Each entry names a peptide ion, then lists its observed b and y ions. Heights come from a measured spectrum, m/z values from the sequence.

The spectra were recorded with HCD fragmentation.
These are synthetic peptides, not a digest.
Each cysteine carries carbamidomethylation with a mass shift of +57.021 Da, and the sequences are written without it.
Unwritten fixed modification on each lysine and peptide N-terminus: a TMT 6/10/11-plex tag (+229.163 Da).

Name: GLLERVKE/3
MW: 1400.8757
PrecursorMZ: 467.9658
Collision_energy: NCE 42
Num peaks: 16
148.060 6 y(1)
287.192 32 b(1)
380.748 22 y(4) 2+
399.755 27 b(5) 2+
400.276 100 b(2)
445.269 4 y(5) 2+
449.290 3 b(6) 2+
501.811 7 y(6) 2+
505.318 62 y(2)
513.360 65 b(3)
558.353 33 y(7) 2+
604.387 32 y(3)
642.402 30 b(4)
889.530 2 y(5)
897.572 6 b(6)
1002.615 2 y(6)

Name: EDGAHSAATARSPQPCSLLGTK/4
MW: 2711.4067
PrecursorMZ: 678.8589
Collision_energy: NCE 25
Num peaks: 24
370.182 17 b(5) 2+
376.276 11 y(1)
413.698 11 b(6) 2+
449.217 11 b(7) 2+
477.323 17 y(2)
484.735 11 b(8) 2+
534.345 100 y(3)
536.936 6 b(14) 3+
552.818 17 y(8) 2+
622.630 17 b(16) 3+
647.429 33 y(4)
651.641 33 b(17) 3+
689.336 39 b(18) 3+
727.030 28 b(19) 3+
746.037 11 b(20) 3+
760.513 6 y(5)
804.900 50 b(14) 2+
847.545 6 y(6)
872.982 11 y(14) 2+
908.501 11 y(15) 2+
944.020 11 y(16) 2+
976.958 11 b(17) 2+
987.536 17 y(17) 2+
1033.500 17 b(18) 2+

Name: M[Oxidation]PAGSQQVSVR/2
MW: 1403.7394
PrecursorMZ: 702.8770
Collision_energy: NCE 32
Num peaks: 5
175.119 20 y(1)
377.206 53 b(1)
514.778 7 y(10) 2+
860.458 7 y(8)
1028.548 100 y(10)

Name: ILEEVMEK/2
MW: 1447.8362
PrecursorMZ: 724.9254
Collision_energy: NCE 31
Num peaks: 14
343.254 73 b(1)
376.276 45 y(1)
456.338 41 b(2)
505.318 26 y(2)
585.381 46 b(3)
636.359 50 y(3)
714.424 59 b(4)
735.427 40 y(4)
813.492 39 b(5)
864.470 44 y(5)
944.532 27 b(6)
993.512 58 y(6)
1073.575 34 b(7)
1106.596 100 y(7)

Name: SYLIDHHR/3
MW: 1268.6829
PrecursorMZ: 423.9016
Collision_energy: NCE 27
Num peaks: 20
156.593 4 y(2) 2+
175.119 51 y(1)
225.122 98 y(3) 2+
282.635 23 y(4) 2+
312.178 49 y(2)
317.202 10 b(1)
339.178 14 y(5) 2+
395.720 3 y(6) 2+
449.237 65 y(3)
477.251 1 y(7) 2+
479.763 9 b(6) 2+
480.266 95 b(2)
548.293 6 b(7) 2+
564.264 75 y(4)
593.350 100 b(3)
677.348 17 y(5)
706.434 10 b(4)
790.432 1 y(6)
821.461 30 b(5)
958.520 5 b(6)

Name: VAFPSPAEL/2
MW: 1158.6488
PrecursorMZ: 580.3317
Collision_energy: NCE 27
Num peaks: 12
132.102 4 y(1)
261.145 9 y(2)
329.239 2 b(1)
332.182 2 y(3)
400.276 7 b(2)
429.234 38 y(4)
547.344 36 b(3)
613.319 4 y(6)
644.397 2 b(4)
731.429 100 b(5)
899.519 30 b(7)
1028.561 7 b(8)

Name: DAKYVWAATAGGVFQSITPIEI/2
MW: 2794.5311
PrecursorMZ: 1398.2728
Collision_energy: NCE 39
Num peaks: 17
261.145 7 y(2)
345.197 14 b(1)
471.281 18 y(4)
572.329 7 y(5)
773.492 35 b(3)
796.945 33 b(11) 2+
825.456 100 b(12) 2+
874.990 50 b(13) 2+
936.555 32 b(4)
948.525 19 b(14) 2+
1012.554 10 b(15) 2+
1035.624 41 b(5)
1221.703 23 b(6)
1292.740 27 b(7)
1363.777 25 b(8)
1464.825 8 b(9)
1649.905 7 b(12)